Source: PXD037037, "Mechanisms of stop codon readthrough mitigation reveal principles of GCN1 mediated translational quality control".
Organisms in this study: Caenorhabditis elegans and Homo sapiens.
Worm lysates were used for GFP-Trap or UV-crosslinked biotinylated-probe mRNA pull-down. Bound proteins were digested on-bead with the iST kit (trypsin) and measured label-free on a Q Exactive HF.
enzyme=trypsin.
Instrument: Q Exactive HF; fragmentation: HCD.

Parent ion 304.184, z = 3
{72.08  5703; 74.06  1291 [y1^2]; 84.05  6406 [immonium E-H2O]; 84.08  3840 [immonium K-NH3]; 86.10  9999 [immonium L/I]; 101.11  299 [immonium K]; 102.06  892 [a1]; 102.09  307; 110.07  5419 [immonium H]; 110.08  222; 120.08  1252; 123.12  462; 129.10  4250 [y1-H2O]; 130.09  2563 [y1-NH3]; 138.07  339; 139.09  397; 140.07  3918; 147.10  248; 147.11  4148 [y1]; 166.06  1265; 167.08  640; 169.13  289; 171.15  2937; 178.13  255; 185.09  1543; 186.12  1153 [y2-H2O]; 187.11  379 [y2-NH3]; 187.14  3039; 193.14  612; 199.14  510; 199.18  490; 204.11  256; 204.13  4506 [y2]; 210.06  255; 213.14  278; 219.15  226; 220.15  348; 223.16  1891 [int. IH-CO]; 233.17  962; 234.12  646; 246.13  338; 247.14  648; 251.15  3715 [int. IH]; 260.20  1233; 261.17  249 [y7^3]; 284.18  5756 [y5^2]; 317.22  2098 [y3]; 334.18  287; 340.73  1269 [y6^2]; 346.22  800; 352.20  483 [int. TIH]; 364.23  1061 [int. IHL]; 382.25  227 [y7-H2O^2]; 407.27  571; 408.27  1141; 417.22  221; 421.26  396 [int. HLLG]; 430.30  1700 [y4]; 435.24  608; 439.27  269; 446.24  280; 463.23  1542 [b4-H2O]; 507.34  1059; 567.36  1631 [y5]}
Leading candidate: ETIHLLGK
Probability: 99%
Molecular formula: C41H71N11O12
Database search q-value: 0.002
Taxon: Caenorhabditis elegans